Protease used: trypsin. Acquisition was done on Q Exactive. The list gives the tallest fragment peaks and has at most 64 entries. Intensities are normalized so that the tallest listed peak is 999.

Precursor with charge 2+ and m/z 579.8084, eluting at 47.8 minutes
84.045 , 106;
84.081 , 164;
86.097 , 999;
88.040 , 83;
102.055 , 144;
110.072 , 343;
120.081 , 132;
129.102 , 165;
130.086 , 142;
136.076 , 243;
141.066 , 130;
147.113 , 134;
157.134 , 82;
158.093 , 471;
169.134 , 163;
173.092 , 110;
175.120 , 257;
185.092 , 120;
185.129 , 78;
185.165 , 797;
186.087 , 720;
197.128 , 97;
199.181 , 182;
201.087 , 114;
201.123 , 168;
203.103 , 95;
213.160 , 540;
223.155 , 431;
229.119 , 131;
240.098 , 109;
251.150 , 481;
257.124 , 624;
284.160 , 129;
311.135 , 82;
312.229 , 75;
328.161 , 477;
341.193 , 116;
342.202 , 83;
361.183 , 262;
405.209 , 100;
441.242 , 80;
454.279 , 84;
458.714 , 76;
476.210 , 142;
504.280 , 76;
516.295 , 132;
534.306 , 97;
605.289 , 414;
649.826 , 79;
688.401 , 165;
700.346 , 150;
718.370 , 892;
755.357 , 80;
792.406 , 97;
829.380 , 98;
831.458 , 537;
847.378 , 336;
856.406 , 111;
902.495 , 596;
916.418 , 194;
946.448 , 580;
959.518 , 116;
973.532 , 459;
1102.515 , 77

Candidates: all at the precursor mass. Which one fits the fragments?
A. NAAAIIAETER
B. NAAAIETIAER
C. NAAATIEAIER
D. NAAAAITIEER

Which one? A, NAAAIIAETER. Ion matches (b and y): 11 for A, 9 for B, 7 for C and 7 for D.

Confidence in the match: 0.99
Matched peaks: imm(E-H2O) = 84.05, imm(L/I) = 86.10, imm(E) = 102.06, internal AI-CO = 157.13, a2+ = 158.09, internal AE-CO = 173.09, y1+ = 175.12, internal AI = 185.13, b2+ = 186.09, internal AE = 201.09, b3-NH3+ = 240.10, b3+ = 257.12, b4-NH3+ = 311.14, b4+ = 328.16, y3+ = 405.21, b5+ = 441.24, y5+ = 605.29, y6+ = 718.37, y7+ = 831.46, y8+ = 902.50, y9+ = 973.53